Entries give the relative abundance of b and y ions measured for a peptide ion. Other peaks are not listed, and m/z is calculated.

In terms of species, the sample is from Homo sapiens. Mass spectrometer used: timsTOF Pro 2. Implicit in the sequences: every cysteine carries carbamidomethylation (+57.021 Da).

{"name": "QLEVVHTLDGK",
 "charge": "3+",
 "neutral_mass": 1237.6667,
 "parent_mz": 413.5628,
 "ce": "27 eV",
 "mz": [319.161, 385.214, 499.269, 533.293, 546.788, 569.329, 670.352, 769.420],
 "intensity": [100, 100, 89, 75, 89, 95, 91, 56],
 "assignment": ["y3", "y7^2", "y9^2", "y5", "b10^2", "b5", "y6", "y7"]}

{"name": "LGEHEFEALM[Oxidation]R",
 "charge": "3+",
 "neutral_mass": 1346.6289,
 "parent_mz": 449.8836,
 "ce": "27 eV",
 "mz": [322.154, 421.688, 435.238, 437.214, 506.276, 524.748, 566.257, 589.269, 617.780, 635.318, 713.325, 782.387, 842.368, 911.429, 913.405],
 "intensity": [100, 73, 27, 73, 84, 97, 70, 81, 62, 53, 81, 59, 58, 66, 65],
 "assignment": ["y2", "b7^2", "y3", "b4", "y4", "y8^2", "b5", "y9^2", "y10^2", "y5", "b6", "y6", "b7", "y7", "b8"]}

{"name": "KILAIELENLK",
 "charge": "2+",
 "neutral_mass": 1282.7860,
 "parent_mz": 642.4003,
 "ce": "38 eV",
 "mz": [242.186, 260.197, 355.270, 374.240, 503.282, 616.366, 668.434, 745.409, 781.518, 858.493, 910.561, 929.530, 1024.604, 1042.614, 1155.698],
 "intensity": [75, 72, 69, 71, 50, 30, 53, 50, 97, 58, 28, 68, 69, 100, 24],
 "assignment": ["b2", "y2", "b3", "y3", "y4", "y5", "b6", "y6", "b7", "y7", "b8", "y8", "b9", "y9", "y10"]}

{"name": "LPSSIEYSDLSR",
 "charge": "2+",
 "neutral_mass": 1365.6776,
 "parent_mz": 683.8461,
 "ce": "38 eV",
 "mz": [375.235, 385.208, 490.262, 498.292, 577.294, 627.335, 740.357, 869.400, 982.484, 992.457, 1069.516, 1156.548, 1253.601],
 "intensity": [46, 63, 84, 54, 35, 41, 35, 100, 34, 38, 29, 84, 49],
 "assignment": ["y3", "b4", "y4", "b5", "y5", "b6", "y6", "y7", "y8", "b9", "y9", "y10", "y11"]}

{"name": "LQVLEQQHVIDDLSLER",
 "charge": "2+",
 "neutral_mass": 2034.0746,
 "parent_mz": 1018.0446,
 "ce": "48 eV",
 "mz": [341.218, 617.362, 711.404, 1059.568, 1196.627],
 "intensity": [64, 100, 95, 85, 65],
 "assignment": ["b3", "y5", "b6", "y9", "y10"]}

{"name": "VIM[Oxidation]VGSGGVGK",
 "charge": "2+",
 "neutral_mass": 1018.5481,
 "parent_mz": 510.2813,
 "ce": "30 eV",
 "mz": [360.195, 360.224, 417.246, 504.278, 516.285, 561.299, 660.339, 660.367, 807.403, 920.487],
 "intensity": [100, 54, 73, 22, 90, 61, 64, 85, 65, 48],
 "assignment": ["b3", "y4", "y5", "y6", "b5", "y7", "b7", "y8", "y9", "y10"]}

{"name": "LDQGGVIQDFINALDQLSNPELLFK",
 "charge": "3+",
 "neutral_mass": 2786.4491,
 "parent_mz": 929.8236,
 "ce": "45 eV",
 "mz": [570.288, 683.372, 746.445, 811.431, 860.488, 931.507, 947.520, 1186.610, 1188.662, 1300.653, 1303.689, 1416.773, 1484.774, 1599.801],
 "intensity": [80, 47, 100, 85, 29, 88, 65, 41, 67, 67, 15, 56, 35, 79],
 "assignment": ["b6", "b7", "y6", "b8", "y7", "y16^2", "y8", "b11", "y10", "b12", "y11", "y12", "b14", "b15"]}

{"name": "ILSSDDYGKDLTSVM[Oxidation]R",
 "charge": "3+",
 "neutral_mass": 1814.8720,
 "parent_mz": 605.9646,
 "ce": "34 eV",
 "mz": [421.223, 483.258, 508.255, 511.769, 547.754, 593.300, 609.302, 650.814, 708.327, 722.387, 751.843, 795.359, 837.413, 851.901, 965.508, 1022.530, 1185.593, 1207.584],
 "intensity": [4, 43, 35, 45, 31, 46, 24, 69, 49, 15, 49, 100, 33, 51, 38, 36, 11, 37],
 "assignment": ["y3", "y8^2", "y4", "y9^2", "b10^2", "y10^2", "y5", "y11^2", "y12^2", "y6", "y13^2", "y14^2", "y7", "y15^2", "y8", "y9", "y10", "b11"]}

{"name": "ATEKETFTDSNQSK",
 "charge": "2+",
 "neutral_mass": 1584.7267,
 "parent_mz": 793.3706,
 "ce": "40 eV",
 "mz": [476.246, 559.272, 660.320, 908.436, 926.421, 1156.512],
 "intensity": [89, 40, 100, 45, 67, 39],
 "assignment": ["y4", "b5", "b6", "b8", "y8", "y10"]}

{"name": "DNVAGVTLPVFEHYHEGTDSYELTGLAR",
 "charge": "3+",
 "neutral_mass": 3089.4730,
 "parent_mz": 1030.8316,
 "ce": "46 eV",
 "mz": [230.077, 329.146, 400.183, 457.204, 556.273, 657.320, 759.436, 770.404, 774.868, 1009.531, 1161.045, 1217.587, 1268.111, 1317.645, 1346.156, 1548.729],
 "intensity": [21, 64, 100, 69, 64, 82, 68, 44, 42, 33, 56, 66, 70, 77, 51, 53],
 "assignment": ["b2", "b3", "b4", "b5", "b6", "b7", "y7", "b8", "y14^2", "y9", "y20^2", "y21^2", "y22^2", "y23^2", "y24^2", "y14"]}

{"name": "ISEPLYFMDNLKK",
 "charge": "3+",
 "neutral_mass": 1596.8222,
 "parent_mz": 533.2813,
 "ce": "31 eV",
 "mz": [330.166, 388.292, 427.219, 502.335, 617.362, 634.839, 703.366, 748.402, 895.471, 1058.534, 1171.618, 1268.671],
 "intensity": [48, 8, 56, 36, 100, 76, 70, 49, 40, 60, 7, 31],
 "assignment": ["b3", "y3", "b4", "y4", "y5", "y10^2", "b6", "y6", "y7", "y8", "y9", "y10"]}